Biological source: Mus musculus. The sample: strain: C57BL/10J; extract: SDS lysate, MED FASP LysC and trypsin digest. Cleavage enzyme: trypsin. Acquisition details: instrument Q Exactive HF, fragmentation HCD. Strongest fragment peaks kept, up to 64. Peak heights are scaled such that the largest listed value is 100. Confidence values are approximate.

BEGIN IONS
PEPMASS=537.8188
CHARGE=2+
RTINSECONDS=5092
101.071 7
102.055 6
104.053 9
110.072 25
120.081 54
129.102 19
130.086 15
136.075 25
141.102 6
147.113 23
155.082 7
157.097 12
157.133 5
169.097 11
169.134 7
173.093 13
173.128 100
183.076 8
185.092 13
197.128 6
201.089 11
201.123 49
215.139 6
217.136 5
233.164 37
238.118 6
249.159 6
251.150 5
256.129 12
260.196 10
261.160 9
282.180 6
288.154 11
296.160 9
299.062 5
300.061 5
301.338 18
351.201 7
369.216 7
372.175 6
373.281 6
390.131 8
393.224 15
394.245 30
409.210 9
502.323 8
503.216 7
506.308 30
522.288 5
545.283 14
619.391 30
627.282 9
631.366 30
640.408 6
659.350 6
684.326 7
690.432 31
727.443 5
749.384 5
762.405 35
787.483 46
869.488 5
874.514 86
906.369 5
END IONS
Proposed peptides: {"TVSPALIARF": "99%"}
Precursor mass error: -0.3 ppm
Matched intensity: 53%
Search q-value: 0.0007
Protein match: Cullin-associated NEDD8-dissociated protein 1 (Cand1, Q6ZQ38)
Position in protein: 374-383
Protein's organism: Mus musculus
Observed mass: 1073.623 Da
Specificity: one end was not made by the enzyme
Order taken from the database: T1-V2, A8-F10
Peak labels:
immonium F: 120.081
int. PA-CO: 141.102
int. SP-CO: 157.097
int. PA: 169.097
a(2): 173.128
int. SP: 185.092
b(2): 201.123
int. SPA-H2O: 238.118
int. SPA: 256.129
int. PAL: 282.180
b(3): 288.154
int. SPAL: 369.216
y(3): 393.224
y(7)++: 394.245
y(4): 506.308
y(5): 619.391
y(6): 690.432
y(7): 787.483
y(8): 874.514